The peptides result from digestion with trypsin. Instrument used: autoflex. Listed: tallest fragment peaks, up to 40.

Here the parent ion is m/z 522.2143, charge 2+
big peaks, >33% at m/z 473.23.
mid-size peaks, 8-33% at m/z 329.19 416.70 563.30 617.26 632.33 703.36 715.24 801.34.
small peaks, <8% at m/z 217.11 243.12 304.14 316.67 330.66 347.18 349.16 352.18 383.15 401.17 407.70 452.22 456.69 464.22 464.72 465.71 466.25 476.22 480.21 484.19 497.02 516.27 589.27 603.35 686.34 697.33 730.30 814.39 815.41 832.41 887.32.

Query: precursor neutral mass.
Subtract 1.00728 from the m/z and multiply the result by 2: 1042.414 Da.

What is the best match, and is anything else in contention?
(+42.01)-AEAS(+79.97)PHPGR
How sure: 0.99

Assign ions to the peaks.
y3 329.19; y4 466.25; y5 563.30; y6 730.30; y7 801.34; y7++ 401.17; b6 715.24; y6-H3PO4 632.33; y6-H3PO4++ 316.67; y7-H3PO4 703.36; y7-H3PO4++ 352.18; y8-H3PO4 832.41; y8-H3PO4++ 416.70; y8-H2O++ 456.69; b4-H3PO4 383.15; b5-H3PO4 480.21; b6-H3PO4 617.26; precursor-H3PO4++ 473.23

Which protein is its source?
E3 ubiquitin-protein ligase RNF126 (RNF126, Q9BV68), residues 2 to 10.

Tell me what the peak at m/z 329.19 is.
m/z 329.19 corresponds to y3, i.e. the last 3 residues (PGR), charge 1+.

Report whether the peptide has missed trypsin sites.
No missed cleavages.